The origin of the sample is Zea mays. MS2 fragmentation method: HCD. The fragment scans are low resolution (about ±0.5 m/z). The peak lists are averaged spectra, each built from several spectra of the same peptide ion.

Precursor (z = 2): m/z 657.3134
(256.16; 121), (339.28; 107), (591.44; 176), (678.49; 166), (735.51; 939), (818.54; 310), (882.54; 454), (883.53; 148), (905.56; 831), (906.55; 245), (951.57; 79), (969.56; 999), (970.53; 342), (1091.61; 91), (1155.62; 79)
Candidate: ASWSM(ox)GSSFPLK
Reliability: secure, 99%
Elemental formula: C59H88N14O18S | Calculated mass: 1312.6122 Da | Bond coverage: 6 of 11 | Protein match: Anamorsin homolog (B6TB21) | Residues: 133-144 | Order not shown by the fragments: A1-S2, S8-K12
Marked peaks:
y3-18	339.28
y5	591.44
y6	678.49
y7	735.51
y8	882.54
y8 isotope	883.53
y9-18	951.57
y9	969.56
y9 isotope	970.53
y10	1155.62